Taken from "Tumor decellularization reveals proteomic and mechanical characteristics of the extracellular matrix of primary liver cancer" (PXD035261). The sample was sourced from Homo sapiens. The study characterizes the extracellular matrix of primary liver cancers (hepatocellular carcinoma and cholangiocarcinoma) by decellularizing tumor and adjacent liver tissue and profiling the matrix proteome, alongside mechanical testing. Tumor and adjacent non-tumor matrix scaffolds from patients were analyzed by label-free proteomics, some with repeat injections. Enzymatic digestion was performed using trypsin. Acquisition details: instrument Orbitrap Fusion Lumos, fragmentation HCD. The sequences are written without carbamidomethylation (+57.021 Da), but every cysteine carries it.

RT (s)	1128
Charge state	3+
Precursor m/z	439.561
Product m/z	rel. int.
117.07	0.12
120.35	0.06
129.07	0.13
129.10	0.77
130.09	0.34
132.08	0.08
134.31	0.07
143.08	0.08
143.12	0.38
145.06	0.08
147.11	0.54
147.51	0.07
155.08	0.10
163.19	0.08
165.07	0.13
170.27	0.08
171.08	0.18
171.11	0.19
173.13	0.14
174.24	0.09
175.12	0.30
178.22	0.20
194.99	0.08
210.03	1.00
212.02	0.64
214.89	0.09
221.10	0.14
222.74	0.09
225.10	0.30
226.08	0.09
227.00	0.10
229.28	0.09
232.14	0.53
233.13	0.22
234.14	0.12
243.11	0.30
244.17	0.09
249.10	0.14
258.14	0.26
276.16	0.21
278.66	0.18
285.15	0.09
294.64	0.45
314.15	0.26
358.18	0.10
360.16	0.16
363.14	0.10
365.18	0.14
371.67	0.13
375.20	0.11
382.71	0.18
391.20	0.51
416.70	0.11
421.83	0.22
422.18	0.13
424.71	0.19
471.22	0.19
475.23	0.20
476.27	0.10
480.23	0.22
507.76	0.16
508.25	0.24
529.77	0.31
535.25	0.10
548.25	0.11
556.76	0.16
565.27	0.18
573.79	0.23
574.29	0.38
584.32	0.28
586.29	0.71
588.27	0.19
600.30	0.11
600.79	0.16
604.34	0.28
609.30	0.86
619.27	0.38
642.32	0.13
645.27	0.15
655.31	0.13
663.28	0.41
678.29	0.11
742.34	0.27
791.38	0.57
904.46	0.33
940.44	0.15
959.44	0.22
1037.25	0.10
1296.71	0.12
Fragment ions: {"y10^2": 609.30, "y1-H2O": 129.10, "y6": 791.38, "y1": 147.11, "y5": 663.28, "a2": 143.12, "y1-NH3": 130.09, "y7": 904.46, "y2-H2O": 258.14, "ANQ internal": 314.15, "y8-NH3^2": 508.25, "y9^2": 573.79, "y2": 276.16, "b2": 171.11, "y9-NH3^2": 565.27, "y10-NH3^2": 600.79, "y8-H2O^2": 507.76, "y5-H2O": 645.27, "y10-H2O^2": 600.30, "b3": 285.15}
Proposed peptides:
1) VANQIKEEEEK: 0.99
Modifications: none
Theoretical neutral mass: 1315.6620 Da
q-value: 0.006
Protein: SEC23-interacting protein (SEC23IP, Q9Y6Y8)
Location: 905-915
Observed mass: 1315.661 Da